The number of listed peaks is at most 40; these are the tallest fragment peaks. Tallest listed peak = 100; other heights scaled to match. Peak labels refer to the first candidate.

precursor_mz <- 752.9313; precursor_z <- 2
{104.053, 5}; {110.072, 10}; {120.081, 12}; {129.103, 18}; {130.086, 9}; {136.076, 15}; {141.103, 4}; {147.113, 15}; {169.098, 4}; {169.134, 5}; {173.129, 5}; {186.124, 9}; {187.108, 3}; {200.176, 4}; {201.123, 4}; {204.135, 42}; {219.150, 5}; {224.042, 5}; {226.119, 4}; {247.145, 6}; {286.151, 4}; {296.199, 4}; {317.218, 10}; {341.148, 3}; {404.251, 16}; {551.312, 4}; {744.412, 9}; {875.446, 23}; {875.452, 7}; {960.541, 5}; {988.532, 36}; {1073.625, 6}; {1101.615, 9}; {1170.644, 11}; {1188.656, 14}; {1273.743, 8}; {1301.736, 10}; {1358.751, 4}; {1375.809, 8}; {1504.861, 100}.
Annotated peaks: 104.05 (M immonium); 129.10 (y1-18); 130.09 (y1-17); 136.08 (Y immonium); 147.11 (y1); 173.13 (int(IS-28)); 186.12 (y2-18); 187.11 (y2-17); 201.12 (int(IS)); 204.14 (y2); 286.15 (b2); 296.20 (int(VPV)); 317.22 (y3); 404.25 (y4); 551.31 (b9(2+)); 744.41 (b6); 875.45 (b7); 960.54 (a8); 988.53 (b8); 1073.63 (a9); 1101.62 (b9); 1170.64 (b10-18); 1188.66 (b10); 1273.74 (a11); 1301.74 (b11); 1358.75 (b12); 1375.81 (y12); 1504.86 (prec)
Best match: ERYVPVMLISIGK
ID confidence: 50%
Could also be: ERYVPVMLLSIGK, probability 45%

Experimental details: Sampled organism(s): Bacillus subtilis subsp. subtilis str. 168. Experimental condition: strain: 168. Proteolysis was carried out with trypsin. Spectra from Q Exactive.